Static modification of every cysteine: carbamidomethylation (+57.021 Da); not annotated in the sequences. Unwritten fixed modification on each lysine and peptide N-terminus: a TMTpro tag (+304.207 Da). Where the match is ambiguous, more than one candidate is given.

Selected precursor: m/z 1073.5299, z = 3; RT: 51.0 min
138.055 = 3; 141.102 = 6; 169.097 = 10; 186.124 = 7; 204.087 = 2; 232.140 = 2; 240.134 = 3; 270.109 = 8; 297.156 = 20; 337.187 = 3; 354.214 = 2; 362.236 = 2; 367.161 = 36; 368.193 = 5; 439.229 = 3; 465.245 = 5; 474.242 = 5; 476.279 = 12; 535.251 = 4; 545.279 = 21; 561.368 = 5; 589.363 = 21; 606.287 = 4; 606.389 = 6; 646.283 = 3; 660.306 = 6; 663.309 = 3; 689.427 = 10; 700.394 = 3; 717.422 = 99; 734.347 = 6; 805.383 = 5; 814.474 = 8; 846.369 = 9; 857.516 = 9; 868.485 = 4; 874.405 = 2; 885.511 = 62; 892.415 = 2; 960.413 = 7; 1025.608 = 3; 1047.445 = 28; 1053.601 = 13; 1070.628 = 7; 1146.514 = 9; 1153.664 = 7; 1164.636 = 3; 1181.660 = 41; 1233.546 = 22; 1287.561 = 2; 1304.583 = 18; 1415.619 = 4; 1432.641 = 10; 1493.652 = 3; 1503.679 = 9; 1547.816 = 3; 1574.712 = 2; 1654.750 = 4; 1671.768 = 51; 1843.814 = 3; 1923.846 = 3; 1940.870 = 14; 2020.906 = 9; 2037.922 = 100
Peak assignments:
y2 +GR: 232.140
y6: 474.242
y7 +A: 545.279
y8 +D: 660.306
y10 +GE: 846.369
y11 +N: 960.413
y12 +S: 1047.445
y13 +V: 1146.514
y14 +S: 1233.546
y15 +A: 1304.583
y16 +Q: 1432.641
y17 +A: 1503.679
y18 +A: 1574.712
y19 +P: 1671.768
y21 +GD: 1843.814
y22 +P: 1940.870
y23 +P: 2037.922
b1 +G: 362.236
b2 +N: 476.279
b3 +L: 589.363
b4 +Q: 717.422
b5 +P: 814.474
b6 +A: 885.511
b8 +PA: 1053.601
b9 +Q: 1181.660
b13: 1547.816
y15-NH3: 1287.561
y16-NH3: 1415.619
y19-NH3: 1654.750
y22-NH3: 1923.846
y23-NH3: 2020.906
b4-NH3: 700.394
b6-NH3: 868.485
b9-NH3: 1164.636
a3: 561.368
a4: 689.427
a6: 857.516
a8: 1025.608
a9: 1153.664
int(PA-CO): 141.102
int(PA): 169.097
int(APA): 240.134
int(PGD): 270.109
int(QPA): 297.156
int(PAPA): 337.187
int(PPGD): 367.161
int(APAQ): 368.193
int(PAAQA): 439.229
int(PAPAQ): 465.245
int(PPGDPA): 535.251
Likeliest peptide: GNLQPAPAQPPGDPAAQASVSNGEDAGGGAGR (secure)
Theoretical neutral mass: 3217.5673 Da | Precursor mass error: +0.2 ppm | Source protein: Ubiquitin domain-containing protein UBFD1 (Ubfd1, A6I8V8) | Precursor neutral mass: 3217.568 Da | Order not shown by the fragments: P7-A8, G12-D13, G23-E24, G27-A30, G31-R32

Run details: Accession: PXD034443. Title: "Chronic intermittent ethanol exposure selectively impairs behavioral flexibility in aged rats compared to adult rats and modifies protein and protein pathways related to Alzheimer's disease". Sample from Rattus norvegicus. Sample details: material: hippocampus; time: young adult (8 weeks old at start); tmt mix: ethanol gavage and water gavage rats; fraction: 14. Protease used: trypsin. The experiment used Q Exactive HF as its mass spectrometer.